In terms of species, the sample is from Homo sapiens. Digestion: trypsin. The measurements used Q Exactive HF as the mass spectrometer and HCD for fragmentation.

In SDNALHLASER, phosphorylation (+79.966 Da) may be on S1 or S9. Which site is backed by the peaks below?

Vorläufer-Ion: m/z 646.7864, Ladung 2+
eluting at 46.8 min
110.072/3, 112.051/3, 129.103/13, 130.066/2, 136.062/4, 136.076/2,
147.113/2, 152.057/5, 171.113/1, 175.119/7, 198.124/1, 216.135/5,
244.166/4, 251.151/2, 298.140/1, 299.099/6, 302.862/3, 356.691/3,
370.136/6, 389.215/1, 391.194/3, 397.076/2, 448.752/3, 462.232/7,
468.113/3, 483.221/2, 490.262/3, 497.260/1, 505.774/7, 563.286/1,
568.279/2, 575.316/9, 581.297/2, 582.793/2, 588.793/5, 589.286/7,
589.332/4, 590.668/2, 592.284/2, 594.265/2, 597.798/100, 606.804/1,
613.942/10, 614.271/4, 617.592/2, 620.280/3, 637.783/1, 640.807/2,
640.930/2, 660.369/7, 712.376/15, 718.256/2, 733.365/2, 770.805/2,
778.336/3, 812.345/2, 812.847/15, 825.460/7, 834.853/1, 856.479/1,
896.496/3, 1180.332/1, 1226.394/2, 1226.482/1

The position is S1, as in S(ph)DNALHLASER. Putting the modification on S1 matches y4+ at 462.232, y5+ at 575.316 and y6+ at 712.376; putting it on S9 does not.

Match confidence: very high
Labelled peaks:
597.798 → precursor-H3PO4++
712.376 → y6+
575.316 → y5+
462.232 → y4+
825.460 → y7+
175.119 → y1+
505.774 → y9++
299.099 → b3-H3PO4+
370.136 → b4-H3PO4+
620.280 → b6-H3PO4+
356.691 → y6++
896.496 → y8+
448.752 → y8++
110.072 → imm H
391.194 → y3+
468.113 → b4+
733.365 → b7-H3PO4+
483.221 → b5-H3PO4+
397.076 → b3+
718.256 → b6+
251.151 → LH internal
637.783 → precursor-H2O++
497.260 → y9-NH3++
563.286 → y10++